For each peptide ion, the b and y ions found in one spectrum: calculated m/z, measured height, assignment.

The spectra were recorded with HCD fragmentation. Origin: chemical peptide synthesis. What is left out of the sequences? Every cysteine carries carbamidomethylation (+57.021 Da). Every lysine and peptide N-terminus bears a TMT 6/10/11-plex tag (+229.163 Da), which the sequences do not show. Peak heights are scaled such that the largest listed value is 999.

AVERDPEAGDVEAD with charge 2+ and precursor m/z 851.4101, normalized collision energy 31
mass=134.045;height=40 y1|mass=205.082;height=40 y2|mass=301.207;height=50 b1|mass=334.124;height=20 y3|mass=400.276;height=30 b2
mass=513.775;height=110 b7²⁺|mass=529.318;height=40 b3|mass=549.293;height=40 b8²⁺|mass=577.804;height=30 b9²⁺|mass=635.317;height=999 b10²⁺
mass=684.852;height=180 b11²⁺|mass=749.373;height=699 b12²⁺|mass=784.891;height=350 b13²⁺|mass=800.446;height=250 b5|mass=902.374;height=120 y9
mass=1026.542;height=20 b7|mass=1097.579;height=10 b8|mass=1173.502;height=20 y11|mass=1269.627;height=40 b10|mass=1302.544;height=10 y12
mass=1368.696;height=20 b11|mass=1401.613;height=20 y13

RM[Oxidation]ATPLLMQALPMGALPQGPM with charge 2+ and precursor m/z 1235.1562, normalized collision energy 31
mass=247.111;height=100 y2|mass=304.133;height=140 y3|mass=386.271;height=20 b1|mass=432.191;height=40 y4|mass=529.244;height=999 y5
mass=604.344;height=10 b3|mass=642.328;height=100 y6|mass=679.878;height=100 b10²⁺|mass=705.392;height=50 b4|mass=736.420;height=150 b11²⁺
mass=770.387;height=10 y8|mass=850.467;height=20 b13²⁺|mass=878.977;height=50 b14²⁺|mass=914.496;height=160 b15²⁺|mass=915.528;height=30 b6
mass=971.038;height=150 b16²⁺|mass=998.480;height=170 y10|mass=1028.612;height=30 b7|mass=1083.594;height=50 b18²⁺|mass=1111.564;height=20 y11
mass=1112.104;height=30 b19²⁺|mass=1159.653;height=20 b8|mass=1160.631;height=10 b20²⁺|mass=1287.711;height=20 b9|mass=1358.749;height=20 b10
mass=1471.833;height=70 b11|mass=1941.068;height=10 b16

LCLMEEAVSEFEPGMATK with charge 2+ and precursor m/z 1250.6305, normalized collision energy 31
mass=343.254;height=90 b1|mass=376.276;height=140 y1|mass=477.323;height=140 y2|mass=503.285;height=120 b2|mass=548.361;height=120 y3
mass=616.369;height=150 b3|mass=679.401;height=50 y4|mass=736.422;height=40 y5|mass=747.409;height=170 b4|mass=833.475;height=999 y6
mass=876.452;height=220 b5|mass=962.518;height=170 y7|mass=1005.495;height=320 b6|mass=1076.532;height=370 b7|mass=1109.586;height=180 y8
mass=1175.600;height=440 b8|mass=1238.629;height=100 y9|mass=1262.632;height=130 b9|mass=1325.661;height=420 y10|mass=1391.675;height=150 b10
mass=1424.729;height=130 y11|mass=1495.766;height=140 y12|mass=1538.743;height=130 b11|mass=1624.809;height=80 y13|mass=1667.786;height=350 b12
mass=1753.852;height=50 y14|mass=1821.860;height=10 b14|mass=1884.892;height=40 y15|mass=1952.901;height=10 b15

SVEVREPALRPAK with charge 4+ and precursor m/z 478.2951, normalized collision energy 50
mass=272.686;height=50 y3²⁺|mass=317.202;height=989 b1|mass=376.276;height=649 y1|mass=400.745;height=270 b5²⁺|mass=407.279;height=20 y5²⁺
mass=416.271;height=799 b2|mass=442.798;height=50 y6²⁺|mass=447.313;height=549 y2|mass=465.266;height=120 b6²⁺|mass=491.324;height=140 y7²⁺
mass=513.793;height=90 b7²⁺|mass=544.366;height=629 y3|mass=545.313;height=999 b3|mass=549.311;height=120 b8²⁺|mass=555.845;height=20 y8²⁺
mass=605.853;height=40 b9²⁺|mass=644.382;height=220 b4|mass=683.430;height=120 y10²⁺|mass=981.641;height=20 y7|mass=1026.578;height=50 b7

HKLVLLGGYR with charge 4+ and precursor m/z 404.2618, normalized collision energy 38
mass=175.119;height=120 y1|mass=184.118;height=130 b1²⁺|mass=242.167;height=40 b2³⁺|mass=279.862;height=30 b3³⁺|mass=338.182;height=30 y2
mass=362.747;height=979 b2²⁺|mass=367.229;height=90 b1|mass=395.204;height=60 y3|mass=419.289;height=999 b3²⁺|mass=452.225;height=579 y4
mass=468.823;height=639 b4²⁺|mass=525.365;height=110 b5²⁺|mass=565.309;height=230 y5|mass=678.393;height=60 y6

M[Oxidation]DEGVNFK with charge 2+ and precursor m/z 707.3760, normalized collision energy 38
mass=376.276;height=999 y1|mass=377.206;height=170 b1|mass=492.233;height=140 b2|mass=523.344;height=539 y2|mass=621.275;height=60 b3
mass=637.387;height=649 y3|mass=678.297;height=50 b4|mass=736.456;height=120 y4|mass=777.365;height=50 b5|mass=793.477;height=390 y5
mass=891.408;height=50 b6|mass=922.520;height=340 y6|mass=1037.547;height=270 y7

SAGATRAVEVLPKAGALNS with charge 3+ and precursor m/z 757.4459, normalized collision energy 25
mass=220.093;height=88 y2|mass=317.202;height=105 b1|mass=333.177;height=35 y3|mass=387.227;height=263 b6²⁺|mass=388.239;height=35 b2
mass=422.746;height=53 b7²⁺|mass=472.280;height=88 b8²⁺|mass=493.795;height=228 y8²⁺|mass=536.801;height=544 b9²⁺|mass=550.337;height=70 y9²⁺
mass=586.335;height=333 b10²⁺|mass=642.877;height=999 b11²⁺|mass=870.033;height=53 b13²⁺|mass=905.551;height=35 b14²⁺|mass=942.049;height=53 y17²⁺
mass=977.568;height=123 y18²⁺|mass=986.583;height=316 y8|mass=1026.123;height=70 b17²⁺|mass=1099.667;height=53 y9|mass=1198.736;height=88 y10

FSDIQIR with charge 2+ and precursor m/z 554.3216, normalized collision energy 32
mass=175.119;height=410 y1|mass=288.203;height=40 y2|mass=377.239;height=100 b1|mass=464.271;height=30 b2|mass=529.346;height=859 y4
mass=579.298;height=999 b3|mass=644.373;height=20 y5|mass=692.382;height=300 b4|mass=731.405;height=130 y6|mass=820.440;height=460 b5
mass=933.524;height=170 b6

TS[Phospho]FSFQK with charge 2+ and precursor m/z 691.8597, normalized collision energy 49
mass=331.218;height=759 b1|mass=376.276;height=999 y1|mass=504.334;height=440 y2|mass=651.403;height=180 y3|mass=738.435;height=170 y4